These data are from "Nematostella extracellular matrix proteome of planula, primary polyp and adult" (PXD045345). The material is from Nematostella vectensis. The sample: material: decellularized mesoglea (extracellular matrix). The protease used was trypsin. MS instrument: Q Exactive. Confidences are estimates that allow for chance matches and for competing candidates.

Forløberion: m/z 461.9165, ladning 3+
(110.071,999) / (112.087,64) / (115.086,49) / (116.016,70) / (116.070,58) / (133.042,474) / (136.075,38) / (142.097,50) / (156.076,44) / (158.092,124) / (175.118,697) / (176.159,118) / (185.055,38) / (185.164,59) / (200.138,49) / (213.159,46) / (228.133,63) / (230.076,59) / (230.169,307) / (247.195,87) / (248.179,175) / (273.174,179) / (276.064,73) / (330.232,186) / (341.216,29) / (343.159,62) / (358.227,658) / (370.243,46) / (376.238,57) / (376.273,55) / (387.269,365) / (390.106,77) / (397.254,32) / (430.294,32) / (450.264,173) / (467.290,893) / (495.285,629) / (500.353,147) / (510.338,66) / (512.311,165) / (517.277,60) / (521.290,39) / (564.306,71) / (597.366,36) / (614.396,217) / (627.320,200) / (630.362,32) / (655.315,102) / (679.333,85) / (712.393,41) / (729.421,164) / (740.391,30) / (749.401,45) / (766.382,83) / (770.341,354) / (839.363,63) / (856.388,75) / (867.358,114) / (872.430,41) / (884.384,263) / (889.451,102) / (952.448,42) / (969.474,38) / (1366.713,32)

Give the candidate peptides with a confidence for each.
(tmt)-QHC(cam)DNIIVR
Est. probability: 99%

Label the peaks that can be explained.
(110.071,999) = imm. H / (112.087,64) = imm. R-NH3 / (115.086,49) = ? / (116.016,70) = ? / (116.070,58) = ? / (133.042,474) = imm. C(cam) / (136.075,38) = ? / (142.097,50) = ? / (156.076,44) = ? / (158.092,124) = y1-NH3 / (175.118,697) = y1 / (176.159,118) = ? / (185.055,38) = ? / (185.164,59) = internal-IV-CO / (200.138,49) = internal-NI-CO / (213.159,46) = internal-IV / (228.133,63) = internal-NI / (230.076,59) = internal-DN / (230.169,307) = tag ion / (247.195,87) = ? / (248.179,175) = ? / (273.174,179) = ? / (276.064,73) = internal-C(cam)D / (330.232,186) = a1 / (341.216,29) = internal-NII / (343.159,62) = internal-DNI / (358.227,658) = b1 / (370.243,46) = y3-NH3 / (376.238,57) = ? / (376.273,55) = ? / (387.269,365) = y3 / (390.106,77) = internal-C(cam)DN / (397.254,32) = ? / (430.294,32) = ? / (450.264,173) = ? / (467.290,893) = a2 / (495.285,629) = b2 / (500.353,147) = y4 / (510.338,66) = ? / (512.311,165) = ? / (517.277,60) = ? / (521.290,39) = ? / (564.306,71) = ? / (597.366,36) = y5-NH3 / (614.396,217) = y5 / (627.320,200) = a3 / (630.362,32) = ? / (655.315,102) = b3 / (679.333,85) = ? / (712.393,41) = y6-NH3 / (729.421,164) = y6 / (740.391,30) = ? / (749.401,45) = ? / (766.382,83) = ? / (770.341,354) = b4 / (839.363,63) = ? / (856.388,75) = a5 / (867.358,114) = b5-NH3 / (872.430,41) = y7-NH3 / (884.384,263) = b5 / (889.451,102) = y7 / (952.448,42) = ? / (969.474,38) = ? / (1366.713,32) = ?